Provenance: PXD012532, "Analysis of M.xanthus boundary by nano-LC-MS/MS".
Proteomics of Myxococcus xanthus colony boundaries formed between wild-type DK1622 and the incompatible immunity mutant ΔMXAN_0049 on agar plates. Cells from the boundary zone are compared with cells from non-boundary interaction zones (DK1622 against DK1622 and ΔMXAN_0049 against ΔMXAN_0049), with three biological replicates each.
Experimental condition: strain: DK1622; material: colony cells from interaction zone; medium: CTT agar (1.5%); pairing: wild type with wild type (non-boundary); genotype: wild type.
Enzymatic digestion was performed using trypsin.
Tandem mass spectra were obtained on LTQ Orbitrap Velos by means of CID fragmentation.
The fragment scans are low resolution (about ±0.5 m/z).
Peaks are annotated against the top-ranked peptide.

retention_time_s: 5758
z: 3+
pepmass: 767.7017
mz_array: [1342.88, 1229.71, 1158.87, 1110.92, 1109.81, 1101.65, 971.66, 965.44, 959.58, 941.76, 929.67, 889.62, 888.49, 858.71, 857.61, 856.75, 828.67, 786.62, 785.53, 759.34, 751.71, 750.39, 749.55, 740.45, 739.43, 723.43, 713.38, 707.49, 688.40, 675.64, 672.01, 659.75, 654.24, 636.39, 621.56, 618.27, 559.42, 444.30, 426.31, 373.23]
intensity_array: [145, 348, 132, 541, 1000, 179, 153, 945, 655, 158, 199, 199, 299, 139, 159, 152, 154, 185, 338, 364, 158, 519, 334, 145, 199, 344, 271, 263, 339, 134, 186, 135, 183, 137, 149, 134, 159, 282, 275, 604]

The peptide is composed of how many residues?
It has 22 residues.

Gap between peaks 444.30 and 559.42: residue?
Measured gap 115.12 versus residue mass 115.03: a match to aspartate (D).

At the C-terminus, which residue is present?
Lysine [K].

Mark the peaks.
- y3, 373.23
- y4-18, 426.31
- y4, 444.30
- y5, 559.42
- b13^2, 672.01
- y6, 688.40
- b14^2, 707.49
- b6, 713.38
- y7, 759.34
- b8, 857.61
- y8, 888.49
- y8 iso1, 889.62
- b18^2, 929.67
- y9, 959.58
- b19^2, 965.44
- b10, 1101.65
- b12, 1229.71
- b13, 1342.88

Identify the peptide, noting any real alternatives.
LDDQQLGSLMGAIAEAEDAPEK - 0.99

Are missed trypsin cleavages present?
No missed cleavages.